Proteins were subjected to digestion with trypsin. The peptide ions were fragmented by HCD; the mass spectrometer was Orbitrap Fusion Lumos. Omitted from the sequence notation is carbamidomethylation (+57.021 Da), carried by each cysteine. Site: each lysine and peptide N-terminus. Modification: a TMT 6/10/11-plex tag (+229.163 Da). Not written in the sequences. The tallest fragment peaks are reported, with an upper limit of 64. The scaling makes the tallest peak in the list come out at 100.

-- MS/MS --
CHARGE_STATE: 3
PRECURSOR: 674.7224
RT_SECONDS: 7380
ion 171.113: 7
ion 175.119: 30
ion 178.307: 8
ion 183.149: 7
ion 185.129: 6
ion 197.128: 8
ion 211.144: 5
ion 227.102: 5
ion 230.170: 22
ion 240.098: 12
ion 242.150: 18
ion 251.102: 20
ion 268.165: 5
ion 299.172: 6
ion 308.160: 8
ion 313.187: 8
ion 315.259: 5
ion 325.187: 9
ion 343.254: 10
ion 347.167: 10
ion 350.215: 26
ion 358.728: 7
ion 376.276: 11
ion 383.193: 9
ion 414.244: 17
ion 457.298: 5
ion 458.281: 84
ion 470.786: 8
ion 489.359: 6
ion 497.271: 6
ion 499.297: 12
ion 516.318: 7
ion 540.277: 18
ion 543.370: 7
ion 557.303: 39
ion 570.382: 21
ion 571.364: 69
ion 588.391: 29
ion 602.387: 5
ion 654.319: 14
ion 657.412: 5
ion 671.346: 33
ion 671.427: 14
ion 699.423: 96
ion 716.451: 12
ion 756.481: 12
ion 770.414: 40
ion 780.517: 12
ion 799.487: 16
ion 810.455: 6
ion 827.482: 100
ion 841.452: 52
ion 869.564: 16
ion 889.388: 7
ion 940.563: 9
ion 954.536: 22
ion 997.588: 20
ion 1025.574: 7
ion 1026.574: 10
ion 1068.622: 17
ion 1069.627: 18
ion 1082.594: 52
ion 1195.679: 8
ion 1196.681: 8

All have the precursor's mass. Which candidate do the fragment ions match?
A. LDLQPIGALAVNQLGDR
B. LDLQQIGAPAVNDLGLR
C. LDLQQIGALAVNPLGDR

LDLQQIGALAVNPLGDR, candidate C. Tally of matched b and y ions: 7 for A, 13 for B and 18 for C.

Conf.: very high, 99%
Fragment assignments:
| m/z | ion |
|---|---|
| 827.48 | b_5 |
| 699.42 | b_4 |
| 458.28 | b_2 |
| 571.36 | b_3 |
| 1082.59 | y_11 |
| 841.45 | y_8 |
| 770.41 | y_7 |
| 557.30 | y_5 |
| 671.35 | y_6 |
| 175.12 | y_1 |
| 230.17 | cleaved tag |
| 954.54 | y_9 |
| 997.59 | b_7 |
| 540.28 | y_5-NH3 |
| 1069.63 | b_8 M+1 |
| 242.15 | internal-LQ |
| 1068.62 | b_8 |
| 799.49 | a_5 |
| 671.43 | a_4 |
| 654.32 | y_6-NH3 |
| 347.17 | y_3 |
| 343.25 | b_1 |
| 940.56 | b_6 |
| 325.19 | internal-NPL |
| 383.19 | internal-PLGD |
| 313.19 | internal-GALA |
| 1196.68 | y_12 M+1 |
| 1195.68 | y_12 |
| 1025.57 | y_10 |
| 171.11 | internal-IG |
| 543.37 | a_3 |
| 183.15 | internal-PL-CO |
| 185.13 | internal-AL |
| 810.46 | b_5-NH3 |
| 299.17 | internal-QIG |
| 211.14 | internal-PL |
| 268.17 | internal-PLG |
| 315.26 | a_1 |